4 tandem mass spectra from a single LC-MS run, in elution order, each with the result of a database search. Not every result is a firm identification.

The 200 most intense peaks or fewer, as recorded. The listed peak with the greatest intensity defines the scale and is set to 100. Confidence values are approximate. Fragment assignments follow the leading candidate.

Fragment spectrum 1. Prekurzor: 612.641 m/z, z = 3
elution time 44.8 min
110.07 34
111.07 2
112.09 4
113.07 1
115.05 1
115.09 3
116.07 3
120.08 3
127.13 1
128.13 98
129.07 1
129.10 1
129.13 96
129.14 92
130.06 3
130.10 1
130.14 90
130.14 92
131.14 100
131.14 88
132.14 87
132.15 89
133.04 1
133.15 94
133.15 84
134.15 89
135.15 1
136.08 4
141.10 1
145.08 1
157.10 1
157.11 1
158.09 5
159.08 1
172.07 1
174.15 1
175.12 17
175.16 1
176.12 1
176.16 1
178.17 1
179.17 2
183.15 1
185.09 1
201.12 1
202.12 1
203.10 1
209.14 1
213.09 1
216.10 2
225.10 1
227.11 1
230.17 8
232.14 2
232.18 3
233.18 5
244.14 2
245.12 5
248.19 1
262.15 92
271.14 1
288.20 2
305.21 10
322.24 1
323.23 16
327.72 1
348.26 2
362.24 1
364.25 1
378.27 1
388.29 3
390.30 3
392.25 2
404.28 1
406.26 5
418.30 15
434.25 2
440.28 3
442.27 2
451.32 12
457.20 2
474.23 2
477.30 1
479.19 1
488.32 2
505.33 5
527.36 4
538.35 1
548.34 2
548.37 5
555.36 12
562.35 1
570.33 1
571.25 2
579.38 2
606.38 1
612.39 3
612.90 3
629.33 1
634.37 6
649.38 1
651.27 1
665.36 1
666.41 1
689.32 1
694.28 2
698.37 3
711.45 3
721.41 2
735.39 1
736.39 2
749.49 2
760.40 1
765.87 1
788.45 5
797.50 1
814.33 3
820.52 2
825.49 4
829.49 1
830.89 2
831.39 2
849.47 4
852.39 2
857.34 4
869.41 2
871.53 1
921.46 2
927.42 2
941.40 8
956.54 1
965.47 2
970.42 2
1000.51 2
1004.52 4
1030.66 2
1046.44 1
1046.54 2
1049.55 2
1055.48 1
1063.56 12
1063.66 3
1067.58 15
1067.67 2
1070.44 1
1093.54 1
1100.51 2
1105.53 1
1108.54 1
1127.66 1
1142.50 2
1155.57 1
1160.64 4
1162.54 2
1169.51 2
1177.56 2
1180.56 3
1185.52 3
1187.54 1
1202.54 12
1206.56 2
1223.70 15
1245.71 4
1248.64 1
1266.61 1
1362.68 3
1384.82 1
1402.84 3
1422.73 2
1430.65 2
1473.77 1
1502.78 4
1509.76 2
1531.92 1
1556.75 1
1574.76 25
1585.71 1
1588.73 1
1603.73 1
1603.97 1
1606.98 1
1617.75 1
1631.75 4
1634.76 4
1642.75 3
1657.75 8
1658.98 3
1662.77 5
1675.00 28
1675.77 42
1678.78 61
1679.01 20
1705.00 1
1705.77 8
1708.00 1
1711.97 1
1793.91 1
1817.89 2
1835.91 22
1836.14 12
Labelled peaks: -
ID: no reliable match

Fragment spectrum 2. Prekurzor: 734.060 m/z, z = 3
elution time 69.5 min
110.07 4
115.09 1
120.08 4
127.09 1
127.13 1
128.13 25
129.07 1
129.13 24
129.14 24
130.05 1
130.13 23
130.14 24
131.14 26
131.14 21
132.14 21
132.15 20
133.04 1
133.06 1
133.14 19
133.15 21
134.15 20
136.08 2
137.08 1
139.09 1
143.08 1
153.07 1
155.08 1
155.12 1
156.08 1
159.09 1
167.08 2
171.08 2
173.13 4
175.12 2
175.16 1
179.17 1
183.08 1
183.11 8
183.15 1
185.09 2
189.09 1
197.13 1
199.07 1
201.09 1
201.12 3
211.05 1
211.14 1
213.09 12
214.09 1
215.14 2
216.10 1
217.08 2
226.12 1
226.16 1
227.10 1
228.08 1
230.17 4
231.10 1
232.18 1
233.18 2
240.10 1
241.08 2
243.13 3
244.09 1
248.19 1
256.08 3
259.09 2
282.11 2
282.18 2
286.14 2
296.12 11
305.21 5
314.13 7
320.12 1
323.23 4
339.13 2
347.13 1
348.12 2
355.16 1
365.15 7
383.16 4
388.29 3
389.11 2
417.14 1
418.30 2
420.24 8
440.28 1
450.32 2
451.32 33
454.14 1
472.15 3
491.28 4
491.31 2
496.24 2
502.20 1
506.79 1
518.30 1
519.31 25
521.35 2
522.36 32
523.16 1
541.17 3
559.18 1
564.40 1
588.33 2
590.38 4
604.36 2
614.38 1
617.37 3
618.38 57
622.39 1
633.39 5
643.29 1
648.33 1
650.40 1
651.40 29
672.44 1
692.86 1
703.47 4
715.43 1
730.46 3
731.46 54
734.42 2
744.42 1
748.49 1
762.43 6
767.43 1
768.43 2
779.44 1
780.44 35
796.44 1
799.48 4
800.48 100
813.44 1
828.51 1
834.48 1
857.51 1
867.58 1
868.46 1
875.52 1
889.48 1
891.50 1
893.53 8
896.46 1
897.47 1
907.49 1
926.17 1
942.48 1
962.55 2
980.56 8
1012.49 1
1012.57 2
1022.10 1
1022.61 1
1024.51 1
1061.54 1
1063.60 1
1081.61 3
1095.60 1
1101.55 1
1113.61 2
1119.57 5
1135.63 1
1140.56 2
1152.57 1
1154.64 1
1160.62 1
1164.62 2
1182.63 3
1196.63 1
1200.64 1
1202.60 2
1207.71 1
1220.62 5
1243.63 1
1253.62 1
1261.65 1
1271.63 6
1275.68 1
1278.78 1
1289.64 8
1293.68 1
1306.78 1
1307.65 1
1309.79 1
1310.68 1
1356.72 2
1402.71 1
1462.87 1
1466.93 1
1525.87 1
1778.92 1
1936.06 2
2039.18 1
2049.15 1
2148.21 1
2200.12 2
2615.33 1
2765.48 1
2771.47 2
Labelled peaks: 451.32 y(1) +K[TMTpro], 226.16 y(1) 2+, 522.36 y(2) +A, 651.40 y(3) +E, 780.44 y(4) +E, 893.53 y(5) +L, 980.56 y(6) +S, 1081.61 y(7) +T, 1196.63 y(8) +D, 420.24 b(1) +[TMTpro]-D, 519.31 b(2) +V, 618.38 b(3) +V, 731.46 b(4) +I, 891.50 b(5) +C[Carbamidomethyl], 1119.57 b(7) +P[Oxidation]D, 1220.62 b(8) +T, 1307.65 b(9) +S, 633.39 y(3)-H2O, 762.43 y(4)-H2O, 875.52 y(5)-H2O, 962.55 y(6)-H2O, 1063.60 y(7)-H2O, 1101.55 b(7)-H2O, 1202.60 b(8)-H2O, 1289.64 b(9)-H2O, 1402.71 b(10)-H2O, 491.31 a(2), 590.38 a(3), 703.47 a(4), 171.08 internal TS-H2O, 173.13 internal SL-CO, 183.08 internal EA-H2O, 183.11 internal SL-H2O, 189.09 internal TS, 199.07 internal DT-H2O, 201.09 internal EA, 201.12 internal SL, 215.14 internal LE-CO, 217.08 internal DT, 231.10 internal EE-CO, 241.08 internal EE-H2O, 243.13 internal LE, 259.09 internal EE, 389.11 internal C[Carbamidomethyl]P[Oxidation]D, 502.20 internal IC[Carbamidomethyl]P[Oxidation]D, 133.04 Imm-C(cam), 305.21 whole tag, 127.13 tag reporter, 128.13 tag reporter, 129.13 tag reporter, 129.14 tag reporter, 130.13 tag reporter, 130.14 tag reporter, 131.14 tag reporter, 131.14 tag reporter, 132.14 tag reporter, 132.15 tag reporter, 133.14 tag reporter, 133.15 tag reporter, 134.15 tag reporter
ID: [TMTpro]-DVVIC[Carbamidomethyl]P[Oxidation]DTSLEEAK[TMTpro], probability 0.70; alternatively another sequence or form, probability 0.30

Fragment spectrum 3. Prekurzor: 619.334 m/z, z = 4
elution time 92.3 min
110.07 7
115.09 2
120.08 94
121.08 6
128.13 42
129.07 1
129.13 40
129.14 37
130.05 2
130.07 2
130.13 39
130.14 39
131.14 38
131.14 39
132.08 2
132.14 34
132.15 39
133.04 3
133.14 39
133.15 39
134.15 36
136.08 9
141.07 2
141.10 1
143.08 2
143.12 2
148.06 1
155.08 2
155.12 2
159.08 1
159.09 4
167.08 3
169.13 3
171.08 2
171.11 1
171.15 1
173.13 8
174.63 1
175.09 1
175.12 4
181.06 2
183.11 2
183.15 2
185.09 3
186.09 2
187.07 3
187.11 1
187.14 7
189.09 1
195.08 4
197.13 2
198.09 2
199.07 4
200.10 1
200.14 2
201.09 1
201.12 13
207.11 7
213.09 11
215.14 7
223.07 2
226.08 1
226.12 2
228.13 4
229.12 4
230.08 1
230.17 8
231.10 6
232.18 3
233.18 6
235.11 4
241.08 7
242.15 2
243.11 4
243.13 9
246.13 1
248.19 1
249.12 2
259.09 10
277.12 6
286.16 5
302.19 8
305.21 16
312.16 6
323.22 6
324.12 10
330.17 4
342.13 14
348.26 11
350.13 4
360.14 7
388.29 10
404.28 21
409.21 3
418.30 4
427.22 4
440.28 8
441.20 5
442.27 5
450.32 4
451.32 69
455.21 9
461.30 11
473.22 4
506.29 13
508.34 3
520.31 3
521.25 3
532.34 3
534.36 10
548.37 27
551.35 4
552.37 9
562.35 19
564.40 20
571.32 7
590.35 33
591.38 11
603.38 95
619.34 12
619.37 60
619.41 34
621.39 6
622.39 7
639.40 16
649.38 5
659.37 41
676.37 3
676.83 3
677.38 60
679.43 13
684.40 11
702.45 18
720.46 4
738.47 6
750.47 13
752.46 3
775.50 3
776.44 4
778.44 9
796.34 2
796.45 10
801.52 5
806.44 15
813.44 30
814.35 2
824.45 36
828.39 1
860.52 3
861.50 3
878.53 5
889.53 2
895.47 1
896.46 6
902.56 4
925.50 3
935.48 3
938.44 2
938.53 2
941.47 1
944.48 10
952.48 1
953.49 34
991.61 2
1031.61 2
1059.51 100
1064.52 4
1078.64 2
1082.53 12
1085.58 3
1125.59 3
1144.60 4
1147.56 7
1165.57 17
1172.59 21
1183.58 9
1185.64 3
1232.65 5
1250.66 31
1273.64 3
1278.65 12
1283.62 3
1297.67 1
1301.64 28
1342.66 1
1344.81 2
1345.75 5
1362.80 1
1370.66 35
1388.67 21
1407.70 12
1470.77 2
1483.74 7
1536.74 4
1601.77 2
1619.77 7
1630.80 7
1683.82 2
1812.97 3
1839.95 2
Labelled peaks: 451.32 y(1) +K[TMTpro], 552.37 y(2) +T, 639.40 y(3) +S, 738.47 y(4) +V, 404.28 b(1) +[TMTpro]-V, 461.30 b(2) +G, 590.35 b(3) +E, 677.38 b(4) +S, 824.45 b(5) +F, 953.49 b(6) +E, 1082.53 b(7) +E, 1165.57 b(8) +T[Dehydrated], 1278.65 b(9) +L, 1407.70 b(10) +E, 1536.74 b(11) +E, 534.36 y(2)-H2O, 621.39 y(3)-H2O, 720.46 y(4)-H2O, 659.37 b(4)-H2O, 806.44 b(5)-H2O, 935.48 b(6)-H2O, 1064.52 b(7)-H2O, 1147.56 b(8)-H2O, 1619.77 b(12)-H2O, 562.35 a(3), 649.38 a(4), 796.45 a(5), 925.50 a(6), 1250.66 a(9), 619.34 precursor 4+, 312.16 internal ETV-H2O, 324.12 internal EET[Dehydrated]-H2O, 330.17 internal ETV, 342.13 internal EET[Dehydrated], 360.14 internal EET, 455.21 internal EET[Dehydrated]L, 473.22 internal LEET, 120.08 Imm-F, 305.21 whole tag, 128.13 tag reporter, 129.13 tag reporter, 129.14 tag reporter, 130.13 tag reporter, 130.14 tag reporter, 131.14 tag reporter, 131.14 tag reporter, 132.14 tag reporter, 132.15 tag reporter, 133.14 tag reporter, 133.15 tag reporter, 134.15 tag reporter, 121.08 Imm-F isotope
ID: [TMTpro]-VGESFEET[Dehydrated]LEETVVSTK[TMTpro], probability 0.55; alternatively [TMTpro]-VGESFEETLE[Dehydrated]ETVVSTK[TMTpro], probability 0.15; alternatively [TMTpro]-VGESFEETLEET[Dehydrated]VVSTK[TMTpro], probability 0.10; alternatively another sequence or form, probability 0.20

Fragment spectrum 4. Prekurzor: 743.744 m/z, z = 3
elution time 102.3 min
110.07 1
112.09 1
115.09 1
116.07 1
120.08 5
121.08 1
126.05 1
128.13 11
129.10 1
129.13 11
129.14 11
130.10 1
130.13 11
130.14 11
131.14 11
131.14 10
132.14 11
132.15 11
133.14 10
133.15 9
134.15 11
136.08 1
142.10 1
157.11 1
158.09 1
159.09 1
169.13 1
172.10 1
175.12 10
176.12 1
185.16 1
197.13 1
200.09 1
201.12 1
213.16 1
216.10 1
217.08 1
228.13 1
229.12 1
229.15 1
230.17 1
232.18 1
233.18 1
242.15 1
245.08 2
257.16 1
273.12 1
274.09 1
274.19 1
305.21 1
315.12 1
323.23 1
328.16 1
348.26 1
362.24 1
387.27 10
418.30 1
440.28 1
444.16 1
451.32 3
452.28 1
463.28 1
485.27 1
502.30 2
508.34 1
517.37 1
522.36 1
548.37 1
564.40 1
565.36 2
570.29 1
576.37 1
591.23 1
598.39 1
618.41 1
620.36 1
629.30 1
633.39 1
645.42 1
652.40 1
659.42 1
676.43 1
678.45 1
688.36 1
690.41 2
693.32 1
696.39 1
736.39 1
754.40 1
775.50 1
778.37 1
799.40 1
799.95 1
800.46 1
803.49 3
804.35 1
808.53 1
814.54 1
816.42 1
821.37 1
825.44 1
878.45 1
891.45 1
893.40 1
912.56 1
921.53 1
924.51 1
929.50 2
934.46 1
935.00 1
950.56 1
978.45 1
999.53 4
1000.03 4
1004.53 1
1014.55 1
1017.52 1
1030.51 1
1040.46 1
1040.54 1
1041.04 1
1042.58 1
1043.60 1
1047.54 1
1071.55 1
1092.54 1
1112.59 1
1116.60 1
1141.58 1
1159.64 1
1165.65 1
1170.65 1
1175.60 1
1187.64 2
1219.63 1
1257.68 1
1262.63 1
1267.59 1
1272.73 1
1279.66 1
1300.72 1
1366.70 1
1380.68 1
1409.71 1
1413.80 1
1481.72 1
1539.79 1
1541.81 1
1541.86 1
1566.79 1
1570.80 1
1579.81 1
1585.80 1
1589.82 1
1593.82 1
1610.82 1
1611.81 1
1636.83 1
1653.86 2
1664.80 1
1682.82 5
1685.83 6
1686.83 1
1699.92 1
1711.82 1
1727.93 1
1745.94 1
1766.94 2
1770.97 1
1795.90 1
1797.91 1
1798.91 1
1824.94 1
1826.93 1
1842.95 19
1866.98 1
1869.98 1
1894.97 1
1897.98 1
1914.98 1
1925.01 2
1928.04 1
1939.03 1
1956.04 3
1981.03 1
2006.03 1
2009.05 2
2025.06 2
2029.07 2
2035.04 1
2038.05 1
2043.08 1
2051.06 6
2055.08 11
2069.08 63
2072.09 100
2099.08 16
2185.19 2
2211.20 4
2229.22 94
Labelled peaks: -
ID: not identified

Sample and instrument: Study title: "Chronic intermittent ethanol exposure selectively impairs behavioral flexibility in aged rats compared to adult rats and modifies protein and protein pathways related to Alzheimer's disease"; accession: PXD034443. The sample material stems from Rattus norvegicus. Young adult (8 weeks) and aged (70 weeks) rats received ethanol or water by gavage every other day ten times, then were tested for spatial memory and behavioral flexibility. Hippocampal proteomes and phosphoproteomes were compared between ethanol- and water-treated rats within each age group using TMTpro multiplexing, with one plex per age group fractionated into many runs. Hippocampus homogenized in 8 M urea/HEPES by sonication, reduced with TCEP, alkylated with iodoacetamide, trypsin digested; TMTpro labelled, fractionated, phosphopeptides enriched for phospho runs; analysed on Q Exactive HF. Recorded for this sample: material: hippocampus; time: aged (70 weeks old at start); tmt mix: ethanol gavage and water gavage rats; fraction: 16. The digest was prepared with trypsin. The instrument in this experiment was Q Exactive HF.